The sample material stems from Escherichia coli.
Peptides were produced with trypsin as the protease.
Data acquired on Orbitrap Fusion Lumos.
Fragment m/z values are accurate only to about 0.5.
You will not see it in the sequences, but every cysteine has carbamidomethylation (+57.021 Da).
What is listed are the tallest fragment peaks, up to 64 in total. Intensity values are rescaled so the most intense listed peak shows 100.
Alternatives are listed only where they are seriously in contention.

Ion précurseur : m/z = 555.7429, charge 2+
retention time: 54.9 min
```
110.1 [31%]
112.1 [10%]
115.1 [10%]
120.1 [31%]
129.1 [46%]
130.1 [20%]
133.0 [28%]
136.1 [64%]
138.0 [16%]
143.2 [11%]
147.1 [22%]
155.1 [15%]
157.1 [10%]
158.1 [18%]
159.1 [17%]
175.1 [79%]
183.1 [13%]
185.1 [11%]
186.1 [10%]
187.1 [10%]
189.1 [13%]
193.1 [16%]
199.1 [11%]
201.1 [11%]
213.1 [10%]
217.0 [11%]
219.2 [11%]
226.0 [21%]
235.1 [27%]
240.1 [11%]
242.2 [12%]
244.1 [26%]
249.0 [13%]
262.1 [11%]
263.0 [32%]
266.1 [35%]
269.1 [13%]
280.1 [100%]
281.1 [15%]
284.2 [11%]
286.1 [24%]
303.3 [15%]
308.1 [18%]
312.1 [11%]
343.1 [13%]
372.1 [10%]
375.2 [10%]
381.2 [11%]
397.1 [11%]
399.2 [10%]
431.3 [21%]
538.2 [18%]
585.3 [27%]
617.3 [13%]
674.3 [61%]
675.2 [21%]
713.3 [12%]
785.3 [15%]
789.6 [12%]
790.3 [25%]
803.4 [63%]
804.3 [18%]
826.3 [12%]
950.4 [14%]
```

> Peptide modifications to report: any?
Nope.

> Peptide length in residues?
The peptide is 8 residues long.

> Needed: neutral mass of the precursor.
The expression (m/z − 1.00728) × 2 evaluates to 1109.471 Da.

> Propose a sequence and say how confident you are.
CFEGWQQR - high

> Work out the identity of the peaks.
Imm-F 120.1
a1 133.0
y1-H2O 157.1
y1-NH3 158.1
Imm-W 159.1
y1 175.1
a2 280.1
y2-NH3 286.1
y2 303.3
b2 308.1
y3 431.3
y4 617.3
y5 674.3
y5+i 675.2
b6-H2O 790.3
y6 803.4
y6+i 804.3
y7 950.4

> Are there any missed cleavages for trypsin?
No.

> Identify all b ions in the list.
b2.

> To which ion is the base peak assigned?
Ion: a2. m/z: 280.1. Corresponds to the first 2 residues (CF), charge 1+, minus CO.

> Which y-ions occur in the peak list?
y1, y2, y3, y4, y5, y6 and y7.